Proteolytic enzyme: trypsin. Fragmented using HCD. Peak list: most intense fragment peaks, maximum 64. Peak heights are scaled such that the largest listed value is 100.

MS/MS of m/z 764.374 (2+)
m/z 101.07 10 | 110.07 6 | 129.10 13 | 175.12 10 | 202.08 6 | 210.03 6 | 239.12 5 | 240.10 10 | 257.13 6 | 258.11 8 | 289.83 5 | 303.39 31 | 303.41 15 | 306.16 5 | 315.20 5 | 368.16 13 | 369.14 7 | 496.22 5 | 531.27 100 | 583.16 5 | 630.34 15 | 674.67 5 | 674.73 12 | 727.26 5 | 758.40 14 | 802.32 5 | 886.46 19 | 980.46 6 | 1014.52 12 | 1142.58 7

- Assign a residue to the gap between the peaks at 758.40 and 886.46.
  The spacing of 128.06 matches glutamine (Q), whose residue mass is 128.06.

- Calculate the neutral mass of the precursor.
  1526.733 Da. Working: subtract the proton mass 1.00728 from the m/z, then multiply by 2.

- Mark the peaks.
  y1 at 175.12; y2 at 306.16; y4 at 531.27; y5 at 630.34; y6 at 758.40; y7 at 886.46; y8 at 1014.52; y9 at 1142.58; b2 at 258.11; b2-H2O at 240.10; b3-H2O at 368.16; b3-NH3 at 369.14; b4-H2O at 496.22; a1 at 101.07; internal-QQ at 257.13

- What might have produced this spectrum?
  QEQQQQQVPQMR - 0.99

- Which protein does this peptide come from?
  Msr-110, isoform C (Msr-110, Q8IQ63), residues 540 to 551; it is shared, with other genes numbering 1.

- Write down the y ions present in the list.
  y1, y2, y4, y5, y6, y7, y8 and y9.

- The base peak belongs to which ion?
  m/z 531.27 represents y4, namely the last 4 residues (PQMR), charge 1+.

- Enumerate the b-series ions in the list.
  b2.